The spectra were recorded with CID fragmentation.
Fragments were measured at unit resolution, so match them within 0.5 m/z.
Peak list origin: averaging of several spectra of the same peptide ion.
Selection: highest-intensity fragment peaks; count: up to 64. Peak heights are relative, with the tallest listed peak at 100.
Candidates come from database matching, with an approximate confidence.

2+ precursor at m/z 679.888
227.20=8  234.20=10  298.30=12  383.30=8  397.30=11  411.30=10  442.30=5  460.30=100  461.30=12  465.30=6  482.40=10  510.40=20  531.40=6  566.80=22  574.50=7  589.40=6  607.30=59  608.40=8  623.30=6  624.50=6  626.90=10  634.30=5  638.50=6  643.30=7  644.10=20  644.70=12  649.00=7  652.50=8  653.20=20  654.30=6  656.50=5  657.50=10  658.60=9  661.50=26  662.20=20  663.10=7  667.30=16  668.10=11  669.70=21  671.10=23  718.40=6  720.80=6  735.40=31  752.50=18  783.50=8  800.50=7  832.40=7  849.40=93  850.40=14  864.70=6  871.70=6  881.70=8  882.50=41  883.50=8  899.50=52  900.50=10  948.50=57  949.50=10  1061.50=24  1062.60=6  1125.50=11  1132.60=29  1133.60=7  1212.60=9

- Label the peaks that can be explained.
  234.20 [y2], 460.30 [y4], 607.30 [y5], 735.40 [y6], 849.40 [y7], 948.50 [y8], 1061.50 [y9], 531.40 [y9++], 1132.60 [y10], 566.80 [y10++], 623.30 [y11++], 227.20 [b2], 298.30 [b3], 411.30 [b4], 510.40 [b5], 624.50 [b6], 752.50 [b7], 899.50 [b8], 1125.50 [b10], 1212.60 [b11], 442.30 [y4-H2O], 589.40 [y5-H2O], 718.40 [y6-NH3], 832.40 [y7-NH3], 882.50 [b8-NH3], 383.30 [a4], 482.40 [a5], 671.10 [precursor-H2O++], 461.30 [y4 isotope], 608.40 [y5 isotope], 850.40 [y7 isotope], 883.50 [b8-NH3 isotope], 900.50 [b8 isotope], 949.50 [y8 isotope], 1062.60 [y9 isotope], 1133.60 [y10 isotope]

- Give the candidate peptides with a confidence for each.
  {"LLALVNQFPESK": "almost certain, 99%"}

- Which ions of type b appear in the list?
  b2, b3, b4, b5, b6, b7, b8, b10 and b11.

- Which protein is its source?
  Vigilin 1 (vgl1, O59810), residues 565 to 576.

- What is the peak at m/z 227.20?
  The ion b2 gives the peak at m/z 227.20; it corresponds to the first 2 residues (LL), charge 1+.

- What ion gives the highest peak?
  Ion y4 is the peak at m/z 460.30: the last 4 residues (PESK), charge 1+.